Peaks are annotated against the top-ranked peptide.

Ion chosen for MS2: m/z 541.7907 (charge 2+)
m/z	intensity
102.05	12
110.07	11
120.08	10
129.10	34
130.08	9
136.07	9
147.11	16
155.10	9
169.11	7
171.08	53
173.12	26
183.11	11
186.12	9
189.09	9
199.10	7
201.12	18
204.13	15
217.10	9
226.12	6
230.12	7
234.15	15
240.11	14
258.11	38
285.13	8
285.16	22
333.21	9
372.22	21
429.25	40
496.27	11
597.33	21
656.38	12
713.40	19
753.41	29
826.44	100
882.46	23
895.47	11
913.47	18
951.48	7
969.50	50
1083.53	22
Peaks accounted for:
| m/z | ion |
|---|---|
| 234.15 | y2 +SK |
| 333.21 | y3 +V |
| 496.27 | y4 +Y |
| 597.33 | y5 +T |
| 753.41 | y7 +GV |
| 882.46 | y8 +E |
| 969.50 | y9 +S |
| 951.48 | y9-H2O |
| 183.11 | b2-H2O |
| 102.05 | imm(E) |
| 136.07 | imm(Y) |
Rank 1: LSEGVTYVSK
Probability: 99%
Chemical formula: C48H79N11O17; Precursor mass error: +1.2 ppm; Intensity explained: 25%; Bond coverage: 7 of 9; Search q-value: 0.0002

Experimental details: Peptides were generated by digestion with trypsin.